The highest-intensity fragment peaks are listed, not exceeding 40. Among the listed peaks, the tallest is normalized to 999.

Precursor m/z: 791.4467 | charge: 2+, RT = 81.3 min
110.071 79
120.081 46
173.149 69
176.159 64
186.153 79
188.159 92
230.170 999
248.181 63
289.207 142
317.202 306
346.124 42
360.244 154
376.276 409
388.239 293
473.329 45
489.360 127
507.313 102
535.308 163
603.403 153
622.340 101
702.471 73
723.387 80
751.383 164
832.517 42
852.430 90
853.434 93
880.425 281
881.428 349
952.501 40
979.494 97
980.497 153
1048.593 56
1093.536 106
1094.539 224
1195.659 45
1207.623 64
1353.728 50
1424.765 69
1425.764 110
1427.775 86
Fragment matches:
376.276	y1 +K[TMT6plex]
489.360	y2 +I
603.403	y3 +N
702.471	y4 +V
317.202	b1 +[TMT6plex]-S
388.239	b2 +A
535.308	b3 +F
622.340	b4 +S
751.383	b5 +E
880.425	b6 +E
979.494	b7 +V
1093.536	b8 +N
289.207	a1
360.244	a2
507.313	a3
723.387	a5
852.430	a6
346.124	internal-SEE
120.081	immonium F
230.170	intact tag
853.434	a6 M+1
Candidate sequences:
#1 [TMT6plex]-SAFSEEVNIK[TMT6plex] [very strong]
Modifications: a TMT 6/10/11-plex tag on the N-terminus and a TMT 6/10/11-plex tag on K10; Chemical formula: C65[13C]8H118N14[15N]2O22; Monoisotopic mass: 1580.8816 Da; Intensity explained: 69%; Bonds covered: 9 of 9; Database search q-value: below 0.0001; Observed mass: 1580.879 Da

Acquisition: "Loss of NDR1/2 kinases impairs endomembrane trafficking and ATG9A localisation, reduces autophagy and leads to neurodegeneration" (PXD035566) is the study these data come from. Taxon: Mus musculus. Hippocampus lysis, trypsin digestion, TMT 10-plex labelling, pooling, C18 cleanup, sequential TiO2/Fe-NTA phosphoenrichment (flow-through for total proteome), high-pH reversed-phase fractionation; DDA on Orbitrap Eclipse with HCD MS2 or SPS MS3. Recorded for this sample: strain: C57BL/6J background; material: hippocampus; time: postnatal day 20; extract: total proteome (phospho-enrichment flow-through), high-pH reversed-phase fraction; tmt mix: 5 control and 5 Ndr1/2 double knockout hippocampi; fraction: high-pH fraction 4. Proteins were proteolysed with trypsin. Fragmentation by HCD; spectra measured on Orbitrap Eclipse.